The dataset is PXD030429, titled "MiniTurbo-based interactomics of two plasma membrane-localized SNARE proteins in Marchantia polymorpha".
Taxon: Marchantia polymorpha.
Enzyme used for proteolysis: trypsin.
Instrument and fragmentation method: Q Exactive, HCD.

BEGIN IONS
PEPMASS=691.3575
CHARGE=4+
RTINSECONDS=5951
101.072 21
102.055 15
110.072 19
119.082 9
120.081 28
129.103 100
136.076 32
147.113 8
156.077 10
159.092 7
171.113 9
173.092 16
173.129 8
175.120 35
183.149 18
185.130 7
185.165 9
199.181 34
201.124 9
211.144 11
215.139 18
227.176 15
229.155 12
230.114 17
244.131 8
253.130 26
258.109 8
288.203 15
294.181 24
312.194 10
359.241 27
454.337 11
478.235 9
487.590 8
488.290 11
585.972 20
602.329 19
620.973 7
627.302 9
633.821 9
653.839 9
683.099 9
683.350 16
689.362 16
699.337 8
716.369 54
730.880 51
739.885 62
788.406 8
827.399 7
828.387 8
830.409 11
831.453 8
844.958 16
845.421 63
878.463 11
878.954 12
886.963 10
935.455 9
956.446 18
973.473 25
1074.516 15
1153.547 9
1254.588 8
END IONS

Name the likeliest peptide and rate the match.
#1 LLKVEGNSAAHGEATPLTQENNEALR | near certain, 99%

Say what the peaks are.
immonium Q 101.072; immonium E 102.055; immonium H 110.072; internal AT 173.092; y1 175.120; internal PL-CO 183.149; internal AL 185.130; a2 199.181; internal PL 211.144; internal LT 215.139; b2 227.176; internal TQ 230.114; internal QE 258.109; y2 288.203; b6-NH3++ 312.194; y3 359.241; b4 454.337; y8-H2O++ 478.235; y4 488.290; y5 602.329; y11-H2O++ 633.821; b13++ 653.839; b14++ 689.362; y6-NH3 699.337; y6 716.369; b15-H2O++ 730.880; b15++ 739.885; b16++ 788.406; y7-H2O 827.399; y7-NH3 828.387; b17++ 844.958; y7 845.421; b18-NH3++ 886.963; y8-NH3 956.446; y8 973.473; y9 1074.516